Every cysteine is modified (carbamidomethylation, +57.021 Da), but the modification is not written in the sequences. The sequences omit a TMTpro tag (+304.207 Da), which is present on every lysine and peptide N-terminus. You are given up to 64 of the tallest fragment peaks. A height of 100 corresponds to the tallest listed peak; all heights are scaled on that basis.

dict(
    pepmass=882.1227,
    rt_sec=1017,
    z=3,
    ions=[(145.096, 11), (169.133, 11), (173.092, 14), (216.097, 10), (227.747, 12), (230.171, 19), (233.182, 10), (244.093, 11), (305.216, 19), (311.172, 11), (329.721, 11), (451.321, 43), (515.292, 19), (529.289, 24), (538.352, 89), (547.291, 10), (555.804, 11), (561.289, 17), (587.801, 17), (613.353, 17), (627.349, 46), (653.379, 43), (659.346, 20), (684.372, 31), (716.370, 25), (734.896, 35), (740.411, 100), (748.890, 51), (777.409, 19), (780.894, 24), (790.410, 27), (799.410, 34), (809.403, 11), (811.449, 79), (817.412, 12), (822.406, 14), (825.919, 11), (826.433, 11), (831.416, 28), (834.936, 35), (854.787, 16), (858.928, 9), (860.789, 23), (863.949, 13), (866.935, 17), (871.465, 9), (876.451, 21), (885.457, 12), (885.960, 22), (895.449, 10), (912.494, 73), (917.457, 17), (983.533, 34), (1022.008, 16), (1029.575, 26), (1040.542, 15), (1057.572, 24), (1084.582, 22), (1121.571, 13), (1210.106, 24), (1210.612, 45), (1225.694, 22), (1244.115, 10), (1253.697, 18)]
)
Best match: M(ox)RPNSNTPVNETATASDSK
Confidence: near certain, 99%
Lower-ranked matches: none in contention
Modifications: oxidation on M1; Mass error: +1.6 ppm; Explained intensity: 53%; Cleavages seen: 11 of 18; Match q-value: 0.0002; Source protein: Zinc finger protein 609 (ZNF609, O15014); Location: 375-393
Explained peaks: 451.321 [y(1)+]; 538.352 [y(2)+]; 653.379 [y(3)+]; 740.411 [y(4)+]; 811.449 [y(5)+]; 912.494 [y(6)+]; 983.533 [y(7)+]; 1084.582 [y(8)+]; 1121.571 [b(7)+]; 561.289 [b(7)++]; 659.346 [b(9)++]; 716.370 [b(10)++]; 780.894 [b(11)++]; 831.416 [b(12)++]; 866.935 [b(13)++]; 917.457 [b(14)++]; 1057.572 [b(7)-CH4SO+]; 1253.697 [b(9)-CH4SO+]; 822.406 [b(12)-H2O++]; 860.789 [precursor-CH4SO+++]; 876.451 [precursor-NH3+++]; 145.096 [TA-CO internal]; 173.092 [TA internal]; 216.097 [NT internal]; 244.093 [NE internal]; 311.172 [PVN internal]; 305.216 [whole tag]

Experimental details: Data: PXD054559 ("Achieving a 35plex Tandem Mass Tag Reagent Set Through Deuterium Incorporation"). The specimen is from Homo sapiens. Conditions of this sample: material: cells. Peptides were produced with trypsin as the protease. Fragmentation technique: HCD.